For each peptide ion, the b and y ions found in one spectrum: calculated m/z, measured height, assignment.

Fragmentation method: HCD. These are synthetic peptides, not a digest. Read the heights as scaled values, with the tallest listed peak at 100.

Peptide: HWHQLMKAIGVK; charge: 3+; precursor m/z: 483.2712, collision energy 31
147.113/97% y_1
231.106/7% b_3 2+
244.166/5% y_5 2+
246.181/10% y_2
295.135/100% b_4 2+
303.203/23% y_3
308.213/6% y_6 2+
324.146/80% b_2
351.677/58% b_5 2+
373.733/5% y_7 2+
416.287/21% y_4
417.197/7% b_6 2+
430.275/7% y_8 2+
461.204/32% b_3
481.245/14% b_7 2+
487.324/43% y_5
494.305/6% y_9 2+
516.763/27% b_8 2+
562.834/59% y_10 2+
573.305/12% b_9 2+
589.263/30% b_4
601.816/22% b_10 2+
615.419/49% y_6
651.350/20% b_11 2+
655.874/57% y_11 2+
746.459/54% y_7
833.388/19% b_6
859.543/23% y_8
987.602/17% y_9

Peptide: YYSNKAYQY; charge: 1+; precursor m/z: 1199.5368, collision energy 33
327.134/70% b_2
414.166/19% b_3
528.209/19% b_4
656.304/31% b_5
672.335/22% y_5
727.341/100% b_6
873.410/26% y_7
890.404/27% b_7

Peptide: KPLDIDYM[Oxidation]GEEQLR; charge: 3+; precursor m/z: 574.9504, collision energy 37
175.119/23% y_1
208.634/1% y_3 2+
226.155/5% b_2
284.179/1% b_5 2+
288.203/10% y_2
339.239/7% b_3
341.692/1% b_6 2+
416.262/19% y_3
423.224/1% b_7 2+
439.705/1% y_7 2+
454.266/13% b_4
496.742/1% b_8 2+
521.237/1% y_8 2+
545.304/49% y_4
567.350/11% b_5
674.347/14% y_5
682.377/50% b_6
731.368/100% y_6
845.440/31% b_7
878.404/5% y_7
992.476/1% b_8
1041.467/1% y_8
1049.497/1% b_9
1156.494/1% y_9
1178.540/1% b_10

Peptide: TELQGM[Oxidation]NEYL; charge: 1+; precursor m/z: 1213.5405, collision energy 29
231.098/32% b_2
344.182/23% b_3
472.240/12% b_4
529.262/24% b_5
538.251/6% y_4
676.297/34% b_6
742.308/26% y_6
790.340/27% b_7
870.366/24% y_7
919.383/100% b_8
983.450/45% y_8
1082.446/35% b_9

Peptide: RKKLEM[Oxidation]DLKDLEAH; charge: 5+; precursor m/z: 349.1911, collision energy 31
143.105/1% b_2 2+
156.077/100% y_1
207.153/5% b_3 2+
227.114/40% y_2
263.695/5% b_4 2+
285.203/4% b_2
328.216/6% b_5 2+
356.156/13% y_3
356.685/6% y_6 2+
401.734/29% b_6 2+
413.227/2% y_7 2+
413.298/7% b_3
425.236/15% b_10 3+
459.247/19% b_7 2+
462.931/2% b_11 3+
469.241/3% y_4
515.789/9% b_8 2+
526.382/2% b_4
579.837/2% b_9 2+
584.267/6% y_5
637.350/4% b_10 2+
655.425/3% b_5
712.362/1% y_6
917.487/1% b_7
1030.571/1% b_8

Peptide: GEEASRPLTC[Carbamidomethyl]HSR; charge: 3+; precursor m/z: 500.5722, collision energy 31
175.119/3% y_1
187.071/22% b_2
262.151/2% y_2
316.114/5% b_3
330.648/1% y_5 2+
399.210/1% y_3
513.767/2% y_8 2+
557.283/23% y_9 2+
559.241/3% y_4
592.801/43% y_10 2+
657.323/100% y_11 2+
660.288/3% y_5
870.425/3% y_7

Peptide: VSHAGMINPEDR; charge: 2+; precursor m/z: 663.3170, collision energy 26
175.119/9% y_1
187.108/1% b_2
290.146/8% y_2
324.167/27% b_3
395.204/29% b_4
452.225/8% b_5
516.241/10% y_4
570.267/100% y_10 2+
583.266/12% b_6
613.783/38% y_11 2+
630.284/17% y_5
696.350/9% b_7
743.368/19% y_6
810.393/7% b_8
874.409/8% y_7
931.430/69% y_8
1002.467/45% y_9
1036.488/4% b_10
1139.526/2% y_10
1151.515/3% b_11

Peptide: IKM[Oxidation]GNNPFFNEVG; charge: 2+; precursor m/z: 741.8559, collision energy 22
175.108/9% y_2
242.186/10% b_2
304.150/4% y_3
389.222/2% b_3
418.193/8% y_4
446.243/2% b_4
533.263/2% b_9 2+
560.286/5% b_5
565.262/6% y_5
590.284/8% b_10 2+
654.806/100% b_11 2+
674.329/26% b_6
685.314/3% y_12 2+
704.340/82% b_12 2+
712.330/1% y_6
771.382/2% b_7
809.383/23% y_7
918.450/12% b_8
923.426/2% y_8
1065.519/18% b_9
1094.490/1% y_10
1179.562/7% b_10
1241.526/8% y_11
1308.604/8% b_11

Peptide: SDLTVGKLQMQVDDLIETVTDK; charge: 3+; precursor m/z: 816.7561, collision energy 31
147.113/40% y_1
203.066/29% b_2
316.150/40% b_3
363.187/46% y_3
417.198/70% b_4
516.266/23% b_5
537.287/23% b_10 2+
563.304/39% y_5
601.316/19% b_11 2+
692.346/76% y_6
805.430/73% y_7
814.467/26% b_8
942.525/37% b_9
967.001/93% y_17 2+
1016.535/42% y_18 2+
1033.541/52% y_9
1067.059/48% y_19 2+
1073.566/28% b_10
1148.568/100% y_10
1247.637/60% y_11